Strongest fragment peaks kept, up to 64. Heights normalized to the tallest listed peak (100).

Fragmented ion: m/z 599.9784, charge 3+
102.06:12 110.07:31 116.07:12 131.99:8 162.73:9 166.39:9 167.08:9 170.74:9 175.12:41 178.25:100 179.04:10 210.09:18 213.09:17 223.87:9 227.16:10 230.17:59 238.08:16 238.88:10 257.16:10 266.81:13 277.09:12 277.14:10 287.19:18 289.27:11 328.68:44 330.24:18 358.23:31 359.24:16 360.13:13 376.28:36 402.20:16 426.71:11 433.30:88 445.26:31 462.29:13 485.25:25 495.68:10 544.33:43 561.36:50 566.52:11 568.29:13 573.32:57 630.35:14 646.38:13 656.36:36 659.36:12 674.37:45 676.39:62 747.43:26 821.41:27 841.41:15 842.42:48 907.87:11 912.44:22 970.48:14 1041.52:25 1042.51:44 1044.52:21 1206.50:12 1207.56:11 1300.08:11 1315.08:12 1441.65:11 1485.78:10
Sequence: [TMT6plex]-SQQTM[Oxidation]ETADQGK[TMT6plex]
P(correct): 0.98
Molecular formula: C67[13C]8H126N18[15N]2O28S; Bonds covered: 9 of 11; Protein match: Methyl-accepting chemotaxis sensory transducer (Dhaf_4430, B8FVN3); Residues: 287-298; Specificity: one end was not made by the enzyme; Order taken from the database: S1-Q2, E6-T7
Identified fragments:
102.06 12 imm(E)
110.07 31 ?
116.07 12 ?
131.99 8 ?
162.73 9 ?
166.39 9 ?
167.08 9 ?
170.74 9 ?
175.12 41 ?
178.25 100 ?
179.04 10 ?
210.09 18 ?
213.09 17 ?
223.87 9 ?
227.16 10 ?
230.17 59 cleaved tag
238.08 16 ?
238.88 10 ?
257.16 10 ?
266.81 13 ?
277.09 12 ?
277.14 10 ?
287.19 18 ?
289.27 11 ?
328.68 44 ?
330.24 18 ?
358.23 31 ?
359.24 16 ?
360.13 13 ?
376.28 36 y(1)
402.20 16 ?
426.71 11 ?
433.30 88 y(2)
445.26 31 b(2)
462.29 13 ?
485.25 25 ?
495.68 10 ?
544.33 43 y(3)-17
561.36 50 y(3)
566.52 11 ?
568.29 13 ?
573.32 57 b(3)
630.35 14 ?
646.38 13 a(4)
656.36 36 b(4)-18
659.36 12 y(4)-17
674.37 45 b(4)
676.39 62 y(4)
747.43 26 y(5)
821.41 27 b(5)
841.41 15 ?
842.42 48 ?
907.87 11 ?
912.44 22 ?
970.48 14 ?
1041.52 25 ?
1042.51 44 ?
1044.52 21 ?
1206.50 12 ?
1207.56 11 ?
1300.08 11 ?
1315.08 12 ?
1441.65 11 ?
1485.78 10 ?

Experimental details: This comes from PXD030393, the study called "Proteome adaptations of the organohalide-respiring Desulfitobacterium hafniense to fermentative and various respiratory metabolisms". Sample: Desulfitobacterium hafniense DCB-2. Recorded for this sample: strain: DCB-2; material: cells; extract: OFF-Gel peptide fraction; fraction: 02. Digested with trypsin. Mass spectrometer Orbitrap Fusion Lumos, fragmentation HCD.